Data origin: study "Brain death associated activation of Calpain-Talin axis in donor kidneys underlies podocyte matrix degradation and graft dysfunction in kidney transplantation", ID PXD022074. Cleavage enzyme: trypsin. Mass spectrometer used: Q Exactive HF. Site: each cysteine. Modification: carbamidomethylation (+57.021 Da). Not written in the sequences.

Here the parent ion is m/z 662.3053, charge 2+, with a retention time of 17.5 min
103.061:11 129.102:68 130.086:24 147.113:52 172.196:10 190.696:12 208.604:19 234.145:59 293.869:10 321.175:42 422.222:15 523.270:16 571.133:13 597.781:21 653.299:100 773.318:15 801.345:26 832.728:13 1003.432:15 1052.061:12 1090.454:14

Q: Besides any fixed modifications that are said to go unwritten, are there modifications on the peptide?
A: No, none.

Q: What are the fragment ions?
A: 147.113 -> y1 +K, 234.145 -> y2 +S, 321.175 -> y3 +S, 422.222 -> y4 +T, 523.270 -> y5 +T, 597.781 -> y10++, 801.345 -> b6, 1003.432 -> b8 +TT, 1090.454 -> b9 +S, 129.102 -> y1-H2O, 130.086 -> y1-NH3, 653.299 -> parent-H2O++

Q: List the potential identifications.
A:
- EREEQETTSSK 99%

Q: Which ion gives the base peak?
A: For m/z 653.299, the assignment is parent-H2O++: the whole peptide after loss of water.

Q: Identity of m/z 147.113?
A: At m/z 147.113: y1, corresponding to the last residue (K), charge 1+.

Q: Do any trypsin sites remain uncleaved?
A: Count: 1. Location: after R2.

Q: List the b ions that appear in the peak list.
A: b6, b8 and b9.